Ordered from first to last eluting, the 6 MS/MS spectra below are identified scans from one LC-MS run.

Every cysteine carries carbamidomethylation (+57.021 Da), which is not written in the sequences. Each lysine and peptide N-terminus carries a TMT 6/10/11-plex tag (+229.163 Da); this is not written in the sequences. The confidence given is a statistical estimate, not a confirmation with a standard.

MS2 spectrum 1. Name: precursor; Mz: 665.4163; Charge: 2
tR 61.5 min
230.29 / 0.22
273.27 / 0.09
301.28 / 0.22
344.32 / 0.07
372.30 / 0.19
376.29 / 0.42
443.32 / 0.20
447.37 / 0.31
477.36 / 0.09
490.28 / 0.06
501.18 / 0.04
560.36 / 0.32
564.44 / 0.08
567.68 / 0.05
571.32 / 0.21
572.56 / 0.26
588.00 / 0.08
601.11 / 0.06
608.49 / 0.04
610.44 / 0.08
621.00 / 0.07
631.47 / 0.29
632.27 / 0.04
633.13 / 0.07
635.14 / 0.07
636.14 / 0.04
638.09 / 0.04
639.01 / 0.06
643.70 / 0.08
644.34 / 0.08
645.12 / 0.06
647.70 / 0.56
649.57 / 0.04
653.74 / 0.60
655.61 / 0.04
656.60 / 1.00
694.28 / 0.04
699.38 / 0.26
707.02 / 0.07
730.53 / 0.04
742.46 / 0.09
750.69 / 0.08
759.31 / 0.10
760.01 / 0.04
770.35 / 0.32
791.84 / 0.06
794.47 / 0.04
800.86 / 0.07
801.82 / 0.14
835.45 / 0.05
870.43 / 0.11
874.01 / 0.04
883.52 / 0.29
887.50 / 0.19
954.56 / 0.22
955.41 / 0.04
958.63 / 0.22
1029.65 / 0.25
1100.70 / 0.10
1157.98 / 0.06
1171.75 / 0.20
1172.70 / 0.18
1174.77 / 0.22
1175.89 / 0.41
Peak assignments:
| m/z | ion |
|---|---|
| 376.29 | y1+ +K |
| 447.37 | y2+ +A |
| 560.36 | y3+ +L |
| 631.47 | y4+ +A |
| 887.50 | y6+ +QQ |
| 958.63 | y7+ +A |
| 1029.65 | y8+ +A |
| 301.28 | b1+ +A |
| 372.30 | b2+ +A |
| 443.32 | b3+ +A |
| 571.32 | b4+ +Q |
| 699.38 | b5+ +Q |
| 770.35 | b6+ +A |
| 883.52 | b7+ +L |
| 954.56 | b8+ +A |
| 273.27 | a1+ |
| 344.32 | a2+ |
| 742.46 | y5-NH3+ or a6+ |
| 656.60 | prec-H2O++ |
| 955.41 | b8+ isotope |
Peptide matches:
1. AAAQQALAK	0.99
Mass error: -0.1 ppm
Explained intensity: 51%
Organism: Paratrimastix pyriformis

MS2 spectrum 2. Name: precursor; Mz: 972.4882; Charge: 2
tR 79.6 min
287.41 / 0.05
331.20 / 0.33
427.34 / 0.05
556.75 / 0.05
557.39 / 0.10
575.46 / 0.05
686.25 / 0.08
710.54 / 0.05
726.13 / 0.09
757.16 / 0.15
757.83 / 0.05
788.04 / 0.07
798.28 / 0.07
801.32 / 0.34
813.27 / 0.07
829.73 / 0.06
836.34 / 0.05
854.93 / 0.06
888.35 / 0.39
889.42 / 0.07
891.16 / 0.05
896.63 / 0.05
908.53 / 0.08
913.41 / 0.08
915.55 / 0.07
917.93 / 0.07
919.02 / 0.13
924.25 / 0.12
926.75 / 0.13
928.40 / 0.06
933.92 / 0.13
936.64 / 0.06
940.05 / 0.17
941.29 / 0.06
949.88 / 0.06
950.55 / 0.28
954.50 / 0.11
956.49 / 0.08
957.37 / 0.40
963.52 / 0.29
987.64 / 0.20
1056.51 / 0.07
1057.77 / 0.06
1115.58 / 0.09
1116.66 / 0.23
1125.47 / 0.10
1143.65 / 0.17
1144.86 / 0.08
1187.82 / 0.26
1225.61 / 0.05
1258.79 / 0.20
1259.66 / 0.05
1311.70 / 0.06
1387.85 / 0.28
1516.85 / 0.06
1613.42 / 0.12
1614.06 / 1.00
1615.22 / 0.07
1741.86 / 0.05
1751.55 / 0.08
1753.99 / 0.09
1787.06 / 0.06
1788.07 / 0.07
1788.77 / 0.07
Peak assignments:
| m/z | ion |
|---|---|
| 801.32 | y8+ |
| 888.35 | y9+ +S |
| 987.64 | y10+ +V |
| 1116.66 | y11+ +E |
| 1187.82 | y12+ +A |
| 1258.79 | y13+ +A |
| 1387.85 | y14+ +E |
| 1516.85 | y15+ +E |
| 1614.06 | y16+ +P |
| 331.20 | b1+ +T |
| 557.39 | b3+ +PE |
| 957.37 | b7+ |
| 1056.51 | b8+ +V |
| 1143.65 | b9+ +S |
| 1311.70 | b11+ +PA |
| 1125.47 | b9-H2O+ |
| 1115.58 | a9+ |
| 1741.86 | a16+ |
| 963.52 | prec-H2O++ |
| 889.42 | y9+ isotope |
| 1259.66 | y13+ isotope |
| 1615.22 | y16+ isotope |
Peptide matches:
1. TPEEAAEVSPAAGCGLR	0.99
Mass error: -0.1 ppm
Explained intensity: 58%
Organism: Paratrimastix pyriformis

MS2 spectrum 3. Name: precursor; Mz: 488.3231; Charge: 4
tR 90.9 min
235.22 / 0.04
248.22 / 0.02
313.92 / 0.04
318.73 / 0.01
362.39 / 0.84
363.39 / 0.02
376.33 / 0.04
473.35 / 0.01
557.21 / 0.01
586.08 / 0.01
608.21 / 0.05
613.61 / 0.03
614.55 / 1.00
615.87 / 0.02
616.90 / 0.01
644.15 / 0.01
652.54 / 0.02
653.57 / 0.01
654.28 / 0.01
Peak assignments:
| m/z | ion |
|---|---|
| 376.33 | y1+ +K |
| 313.92 | y3++ +HI |
| 362.39 | y4++ +P |
| 614.55 | b7++ |
Peptide matches:
1. KLVTIVDPHIK	0.90
Mass error: -0.7 ppm
Explained intensity: 86%
Organism: Paratrimastix pyriformis

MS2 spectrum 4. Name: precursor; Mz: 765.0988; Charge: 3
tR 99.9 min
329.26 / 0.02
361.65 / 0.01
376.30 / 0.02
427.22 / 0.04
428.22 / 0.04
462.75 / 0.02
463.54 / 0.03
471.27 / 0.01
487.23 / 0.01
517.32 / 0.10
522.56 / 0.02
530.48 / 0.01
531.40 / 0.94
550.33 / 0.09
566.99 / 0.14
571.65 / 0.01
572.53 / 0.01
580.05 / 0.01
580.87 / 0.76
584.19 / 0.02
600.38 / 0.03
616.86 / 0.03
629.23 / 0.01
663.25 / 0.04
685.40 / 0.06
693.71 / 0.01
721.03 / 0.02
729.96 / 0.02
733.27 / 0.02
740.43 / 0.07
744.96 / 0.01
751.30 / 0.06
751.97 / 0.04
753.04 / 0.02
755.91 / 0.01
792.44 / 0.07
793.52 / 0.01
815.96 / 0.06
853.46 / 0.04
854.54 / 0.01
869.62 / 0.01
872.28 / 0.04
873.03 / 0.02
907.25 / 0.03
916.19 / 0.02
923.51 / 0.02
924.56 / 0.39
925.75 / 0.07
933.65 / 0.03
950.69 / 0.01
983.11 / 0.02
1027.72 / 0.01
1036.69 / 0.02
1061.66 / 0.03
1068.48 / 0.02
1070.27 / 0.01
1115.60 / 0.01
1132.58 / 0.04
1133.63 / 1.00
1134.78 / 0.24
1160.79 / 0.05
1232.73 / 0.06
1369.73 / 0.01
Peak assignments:
| m/z | ion |
|---|---|
| 376.30 | y1+ +K |
| 550.33 | y3+ +SS |
| 663.25 | y4+ +I |
| 792.44 | y5+ +E |
| 1133.63 | y8+ +PED |
| 566.99 | y8++ |
| 1232.73 | y9+ +V |
| 933.65 | y15++ |
| 983.11 | y16++ +V |
| 428.22 | b2+ +VV |
| 740.43 | b5+ +PTN |
| 853.46 | b6+ +L |
| 924.56 | b7+ +A |
| 1061.66 | b8+ +H |
| 531.40 | b8++ |
| 1160.79 | b9+ +V |
| 580.87 | b9++ |
| 751.30 | b12++ +PED |
| 815.96 | b13++ +E |
| 793.52 | y5+ isotope |
| 854.54 | b6+ isotope |
| 925.75 | b7+ isotope |
| 1134.78 | y8+ isotope |
Peptide matches:
1. VVPTNLAHVPEDEISSK	0.99
Mass error: +0.6 ppm
Explained intensity: 83%
Organism: Paratrimastix pyriformis

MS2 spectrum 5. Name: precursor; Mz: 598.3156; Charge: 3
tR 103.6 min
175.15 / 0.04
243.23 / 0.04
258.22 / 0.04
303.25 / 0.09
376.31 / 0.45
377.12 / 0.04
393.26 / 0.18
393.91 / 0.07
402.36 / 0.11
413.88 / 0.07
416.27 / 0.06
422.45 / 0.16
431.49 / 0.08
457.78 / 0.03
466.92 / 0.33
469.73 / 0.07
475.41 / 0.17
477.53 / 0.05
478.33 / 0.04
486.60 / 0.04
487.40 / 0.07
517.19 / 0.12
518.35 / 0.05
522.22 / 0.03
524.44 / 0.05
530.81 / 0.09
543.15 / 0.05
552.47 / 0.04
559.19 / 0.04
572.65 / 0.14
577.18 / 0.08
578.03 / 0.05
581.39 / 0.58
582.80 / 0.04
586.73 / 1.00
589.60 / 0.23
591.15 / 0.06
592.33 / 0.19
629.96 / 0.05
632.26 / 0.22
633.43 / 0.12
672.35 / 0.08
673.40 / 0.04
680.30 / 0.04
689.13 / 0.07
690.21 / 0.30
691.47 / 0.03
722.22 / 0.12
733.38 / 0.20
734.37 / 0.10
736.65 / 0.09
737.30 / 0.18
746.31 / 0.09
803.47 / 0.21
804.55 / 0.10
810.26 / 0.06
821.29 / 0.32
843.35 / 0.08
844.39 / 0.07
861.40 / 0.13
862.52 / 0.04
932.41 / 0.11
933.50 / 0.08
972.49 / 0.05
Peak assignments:
| m/z | ion |
|---|---|
| 175.15 | y1+ +R |
| 303.25 | y2+ +Q |
| 416.27 | y3+ +L |
| 517.19 | y4+ +T |
| 632.26 | y5+ +D |
| 733.38 | y6+ +T |
| 861.40 | y7+ +Q |
| 552.47 | y9++ +LE |
| 690.21 | b4+ |
| 803.47 | b5+ +L |
| 402.36 | b5++ |
| 932.41 | b6+ +E |
| 466.92 | b6++ |
| 530.81 | b7++ +Q |
| 581.39 | b8++ +T |
| 746.31 | b11++ +DTL |
| 672.35 | b4-H2O+ |
| 592.33 | prec-H2O+++ |
| 518.35 | y4+ isotope |
| 633.43 | y5+ isotope |
| 673.40 | b4-H2O+ isotope |
| 734.37 | y6+ isotope |
| 804.55 | b5+ isotope |
| 862.52 | y7+ isotope |
| 933.50 | b6+ isotope |
Peptide matches:
1. DMLTLEQTDTLQR	0.99
Mass error: +0.6 ppm
Explained intensity: 44%
Organism: Paratrimastix pyriformis

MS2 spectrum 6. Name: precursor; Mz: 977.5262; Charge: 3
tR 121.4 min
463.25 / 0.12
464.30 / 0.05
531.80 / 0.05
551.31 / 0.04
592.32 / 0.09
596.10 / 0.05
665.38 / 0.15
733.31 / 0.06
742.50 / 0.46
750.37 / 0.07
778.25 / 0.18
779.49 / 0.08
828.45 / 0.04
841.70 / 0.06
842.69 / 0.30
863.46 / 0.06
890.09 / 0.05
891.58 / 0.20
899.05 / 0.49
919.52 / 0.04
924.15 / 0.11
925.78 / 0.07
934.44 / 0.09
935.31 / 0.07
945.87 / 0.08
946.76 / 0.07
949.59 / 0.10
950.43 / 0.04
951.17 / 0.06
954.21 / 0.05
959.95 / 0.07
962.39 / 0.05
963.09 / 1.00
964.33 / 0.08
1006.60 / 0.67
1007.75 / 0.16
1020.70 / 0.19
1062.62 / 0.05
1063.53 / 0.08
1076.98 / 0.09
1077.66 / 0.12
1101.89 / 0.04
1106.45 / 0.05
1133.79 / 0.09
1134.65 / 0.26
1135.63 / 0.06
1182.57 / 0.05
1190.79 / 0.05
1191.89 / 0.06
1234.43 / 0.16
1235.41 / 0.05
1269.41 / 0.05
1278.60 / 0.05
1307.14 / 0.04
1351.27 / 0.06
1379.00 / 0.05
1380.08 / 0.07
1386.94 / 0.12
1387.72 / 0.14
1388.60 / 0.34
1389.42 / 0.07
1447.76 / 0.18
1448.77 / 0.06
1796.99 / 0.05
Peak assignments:
| m/z | ion |
|---|---|
| 463.25 | y2+ +SK |
| 592.32 | y3+ +E |
| 949.59 | y4+ +K |
| 1062.62 | y5+ +I |
| 742.50 | y8++ +YEE |
| 1796.99 | y11+ +PTD |
| 899.05 | y11++ |
| 934.44 | y12++ +A |
| 963.09 | y13++ +G |
| 1020.70 | y14++ +D |
| 1076.98 | y15++ +I |
| 1133.79 | y16++ +L |
| 1190.79 | y17++ +N |
| 1234.43 | y18++ +S |
| 464.30 | b2+ +SF |
| 551.31 | b3+ +S |
| 665.38 | b4+ +N |
| 891.58 | b6+ +LI |
| 1006.60 | b7+ +D |
| 1063.53 | b8+ +G |
| 1134.65 | b9+ +A |
| 1447.76 | b12+ +PTD |
| 890.09 | y11-H2O++ |
| 954.21 | y13-H2O++ |
| 950.43 | y4+ isotope |
| 1007.75 | b7+ isotope |
| 1135.63 | b9+ isotope |
| 1448.77 | b12+ isotope |
Peptide matches:
1. SFSNLIDGAPTDYEEIKESK	0.99
Mass error: +1.3 ppm
Explained intensity: 63%
Organism: Paratrimastix pyriformis

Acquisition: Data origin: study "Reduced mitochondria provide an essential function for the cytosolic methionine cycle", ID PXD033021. The sample comes from Paratrimastix pyriformis. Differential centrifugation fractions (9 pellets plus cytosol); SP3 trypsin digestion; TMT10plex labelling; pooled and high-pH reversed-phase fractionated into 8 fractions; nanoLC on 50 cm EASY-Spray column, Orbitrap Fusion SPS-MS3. Experimental condition: material: cells; tmt channels: differential centrifugation subcellular fractions (LOPIT). Protein digestion was performed with trypsin. Mass spectrometer Orbitrap Fusion, fragmentation CID. Expect fragment mass errors of up to 0.5 m/z.